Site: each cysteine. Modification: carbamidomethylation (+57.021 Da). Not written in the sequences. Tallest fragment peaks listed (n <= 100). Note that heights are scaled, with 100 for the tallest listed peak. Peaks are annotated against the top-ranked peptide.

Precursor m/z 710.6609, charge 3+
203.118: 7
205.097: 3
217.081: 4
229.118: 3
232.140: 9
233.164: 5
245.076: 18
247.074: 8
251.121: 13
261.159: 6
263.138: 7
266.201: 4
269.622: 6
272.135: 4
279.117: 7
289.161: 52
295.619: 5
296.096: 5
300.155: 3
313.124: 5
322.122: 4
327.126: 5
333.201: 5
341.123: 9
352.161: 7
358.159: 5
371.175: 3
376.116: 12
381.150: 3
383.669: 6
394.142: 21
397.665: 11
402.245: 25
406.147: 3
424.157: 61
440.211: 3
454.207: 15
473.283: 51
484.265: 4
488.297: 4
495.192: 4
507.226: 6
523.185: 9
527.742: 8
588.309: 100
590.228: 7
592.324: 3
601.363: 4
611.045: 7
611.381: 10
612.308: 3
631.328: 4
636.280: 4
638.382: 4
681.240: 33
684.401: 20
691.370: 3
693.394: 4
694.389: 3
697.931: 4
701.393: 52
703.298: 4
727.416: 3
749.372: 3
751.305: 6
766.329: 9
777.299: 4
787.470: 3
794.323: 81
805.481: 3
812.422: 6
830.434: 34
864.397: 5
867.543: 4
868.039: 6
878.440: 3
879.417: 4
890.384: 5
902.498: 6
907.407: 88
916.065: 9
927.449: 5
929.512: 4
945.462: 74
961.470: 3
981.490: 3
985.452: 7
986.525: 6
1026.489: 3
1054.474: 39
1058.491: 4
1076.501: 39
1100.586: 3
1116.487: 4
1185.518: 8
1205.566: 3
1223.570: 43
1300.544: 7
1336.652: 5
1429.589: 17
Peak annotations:
217.08	internal-DE-CO
229.12	internal-ID
232.14	y_2
233.16	internal-IF-CO
245.08	internal-DE
247.07	internal-MD
251.12	internal-FM-CO
261.16	internal-IF
272.14	y_3-NH3
279.12	internal-FM
289.16	y_3
296.10	b_2
300.16	internal-IDA
341.12	b_5++
358.16	internal-DEI
371.18	internal-PCI
376.12	internal-MDE
394.14	internal-FMD
397.67	b_6++
402.25	y_4
406.15	b_3-H2O
424.16	b_3
454.21	b_7++
473.28	y_5
507.23	internal-IFMD
523.19	internal-FMDE
527.74	b_8++
588.31	y_6
631.33	internal-PCIIF
681.24	b_5
701.39	y_7
766.33	a_6
777.30	b_6-NH3
794.32	b_6
812.42	y_8-H2O
830.43	y_8
879.42	a_7
890.38	b_7-NH3
907.41	b_7
927.45	y_9-H2O
945.46	y_9
1054.47	b_8
1058.49	y_10-H2O
1076.50	y_10
1185.52	b_9
1205.57	y_11-H2O
1223.57	y_11
1300.54	b_10
1336.65	y_12
1429.59	b_11
Putative IDs:
* (+43.01)-DHQPCIIFMDEIDAIGGR [near certain, 99%]
Modifications: carbamylation on the N-terminus
Share of listed intensity explained: 81%
Backbone bonds with an ion: 14 of 17
Protein: 26S proteasome regulatory subunit 10B (PSMC6, P62333)
Protein's organism: Homo sapiens
Residues the ladder does not order: D1-H2, P4-C5, G17-R18

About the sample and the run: The sample comes from Homo sapiens. Experimental condition: strain: BT-474; material: cultured breast cancer cells; extract: full proteome, hydrophilic strong anion exchange fractionation; fraction: 19. The proteins underwent trypsin digestion. Frag. method: HCD.